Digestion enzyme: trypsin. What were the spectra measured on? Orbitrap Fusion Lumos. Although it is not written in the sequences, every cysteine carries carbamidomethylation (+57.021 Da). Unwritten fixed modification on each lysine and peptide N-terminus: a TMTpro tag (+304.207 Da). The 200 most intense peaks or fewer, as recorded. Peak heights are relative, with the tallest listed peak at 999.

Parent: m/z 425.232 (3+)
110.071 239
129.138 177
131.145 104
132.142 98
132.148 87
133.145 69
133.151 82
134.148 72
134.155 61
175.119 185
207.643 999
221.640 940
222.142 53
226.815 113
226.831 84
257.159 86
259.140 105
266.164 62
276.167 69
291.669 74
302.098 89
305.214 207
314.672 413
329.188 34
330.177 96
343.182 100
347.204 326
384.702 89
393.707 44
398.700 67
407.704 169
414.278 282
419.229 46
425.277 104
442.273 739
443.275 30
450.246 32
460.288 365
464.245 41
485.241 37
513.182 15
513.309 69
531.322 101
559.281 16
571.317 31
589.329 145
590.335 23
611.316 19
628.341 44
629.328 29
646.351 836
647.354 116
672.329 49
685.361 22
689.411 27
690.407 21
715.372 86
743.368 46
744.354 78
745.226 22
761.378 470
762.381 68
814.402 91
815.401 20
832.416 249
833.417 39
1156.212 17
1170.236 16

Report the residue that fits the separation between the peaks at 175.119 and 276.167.
Spacing 101.048 -> threonine (T), residue mass 101.048.

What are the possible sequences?
HAN(deam)GEIATR, very strong

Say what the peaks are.
imm(H) 110.071 | reporter 129.138 | reporter 131.145 | reporter 132.142 | reporter 132.148 | reporter 133.145 | reporter 133.151 | reporter 134.148 | reporter 134.155 | y_1 175.119 | b_1²⁺ 221.640 | b_1²⁺ M+1 222.142 | b_2²⁺ 257.159 | y_2-NH3 259.140 | y_2 276.167 | int. N(deam)GE 302.098 | cleaved tag 305.214 | b_3²⁺ 314.672 | y_3-NH3 330.177 | b_4²⁺ 343.182 | y_3 347.204 | b_5-H2O²⁺ 398.700 | b_5²⁺ 407.704 | a_1 414.278 | precursor-H2O³⁺ 419.229 | b_1 442.273 | b_1 M+1 443.275 | y_4 460.288 | b_6²⁺ 464.245 | b_2 513.309 | y_5-H2O 571.317 | y_5 589.329 | y_5 M+1 590.335 | b_3-NH3 611.316 | b_3 628.341 | y_6-NH3 629.328 | y_6 646.351 | y_6 M+1 647.354 | b_4 685.361 | y_7-H2O 743.368 | y_7-NH3 744.354 | y_7 761.378 | y_7 M+1 762.381 | b_5 814.402 | b_5 M+1 815.401 | y_8 832.416 | y_8 M+1 833.417

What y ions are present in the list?
y1, y2, y3, y4, y5, y6, y7 and y8.

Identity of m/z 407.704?
m/z 407.704 is b_5²⁺: the first 5 residues (HANGE), charge 2+.

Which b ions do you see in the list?
b1, b2, b3, b4, b5 and b6.